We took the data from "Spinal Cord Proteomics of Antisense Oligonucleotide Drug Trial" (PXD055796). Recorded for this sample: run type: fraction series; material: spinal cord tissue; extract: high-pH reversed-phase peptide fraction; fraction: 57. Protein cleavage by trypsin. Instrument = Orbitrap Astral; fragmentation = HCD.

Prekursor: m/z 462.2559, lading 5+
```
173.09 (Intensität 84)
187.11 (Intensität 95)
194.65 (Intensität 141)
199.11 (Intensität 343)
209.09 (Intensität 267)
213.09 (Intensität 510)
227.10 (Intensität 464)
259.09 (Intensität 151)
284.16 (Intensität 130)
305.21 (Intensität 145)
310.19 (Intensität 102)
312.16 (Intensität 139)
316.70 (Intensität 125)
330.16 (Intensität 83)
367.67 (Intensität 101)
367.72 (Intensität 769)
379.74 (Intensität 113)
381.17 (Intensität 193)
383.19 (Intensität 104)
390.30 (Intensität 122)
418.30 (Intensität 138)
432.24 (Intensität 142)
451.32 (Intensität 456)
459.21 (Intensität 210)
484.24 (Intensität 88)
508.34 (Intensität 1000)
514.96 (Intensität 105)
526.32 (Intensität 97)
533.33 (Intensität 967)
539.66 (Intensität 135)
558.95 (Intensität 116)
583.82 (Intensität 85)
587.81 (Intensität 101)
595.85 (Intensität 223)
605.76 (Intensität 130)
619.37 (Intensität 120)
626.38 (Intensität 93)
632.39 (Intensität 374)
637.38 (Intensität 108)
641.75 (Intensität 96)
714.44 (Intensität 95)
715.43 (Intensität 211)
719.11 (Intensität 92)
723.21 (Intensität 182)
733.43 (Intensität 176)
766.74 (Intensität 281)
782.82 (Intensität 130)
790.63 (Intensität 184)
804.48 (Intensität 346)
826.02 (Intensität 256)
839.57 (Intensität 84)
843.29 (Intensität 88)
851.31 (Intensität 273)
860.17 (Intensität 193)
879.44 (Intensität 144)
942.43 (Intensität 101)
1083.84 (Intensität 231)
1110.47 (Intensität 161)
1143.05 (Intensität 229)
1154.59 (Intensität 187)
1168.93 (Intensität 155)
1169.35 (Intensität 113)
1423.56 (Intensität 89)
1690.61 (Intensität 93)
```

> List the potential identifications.
* [TMTpro]-IDVTAPDVSIEEPEGK[TMTpro] (confidence 99%)

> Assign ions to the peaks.
whole tag	305.21
y3-H2O 2+	310.19
int SIE	330.16
y4 2+	367.72
int APDV	383.19
a1	390.30
b1	418.30
y5 2+	432.24
y1	451.32
int SIEE	459.21
y2	508.34
b2	533.33
y8-H2O 2+	587.81
y3-H2O	619.37
b3	632.39
y3	637.38
b4-H2O	715.43
b4	733.43
b5	804.48

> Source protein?
Neuroblast differentiation-associated protein AHNAK (AHNAK, Q09666), residues 785 to 800.

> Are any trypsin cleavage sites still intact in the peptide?
No missed cleavages.